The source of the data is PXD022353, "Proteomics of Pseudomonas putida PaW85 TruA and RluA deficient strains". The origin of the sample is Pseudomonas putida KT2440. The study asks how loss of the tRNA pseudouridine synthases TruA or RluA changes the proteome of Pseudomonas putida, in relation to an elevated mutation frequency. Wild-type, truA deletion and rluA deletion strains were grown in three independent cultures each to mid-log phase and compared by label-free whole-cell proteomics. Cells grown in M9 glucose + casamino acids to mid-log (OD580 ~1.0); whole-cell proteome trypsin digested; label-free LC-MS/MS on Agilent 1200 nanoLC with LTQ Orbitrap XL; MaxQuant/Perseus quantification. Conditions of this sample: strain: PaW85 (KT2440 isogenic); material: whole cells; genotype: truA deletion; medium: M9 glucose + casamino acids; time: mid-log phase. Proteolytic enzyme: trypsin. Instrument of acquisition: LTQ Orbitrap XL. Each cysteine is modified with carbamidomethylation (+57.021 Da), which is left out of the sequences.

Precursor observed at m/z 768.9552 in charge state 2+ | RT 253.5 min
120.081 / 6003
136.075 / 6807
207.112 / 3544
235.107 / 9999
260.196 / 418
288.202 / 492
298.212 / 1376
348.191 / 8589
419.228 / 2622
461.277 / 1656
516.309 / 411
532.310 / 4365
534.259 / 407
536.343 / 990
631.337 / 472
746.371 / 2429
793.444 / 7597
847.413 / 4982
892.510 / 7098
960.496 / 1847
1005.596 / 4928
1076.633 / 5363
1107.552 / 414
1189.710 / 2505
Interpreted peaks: 136.075 immonium Y; 207.112 a2; 235.107 b2; 260.196 y2; 298.212 internal-LLA; 348.191 b3; 461.277 b4; 532.310 b5; 536.343 y4; 793.444 y7; 892.510 y8; 1005.596 y9; 1076.633 y10; 1189.710 y11
Putative peptide: AYLLAIVGAEYILK
Confidence: confident
Other contenders: nothing close
Modifications: none | Theoretical neutral mass: 1535.8963 Da | Precursor error: -0.3 ppm | Explained intensity: 76% | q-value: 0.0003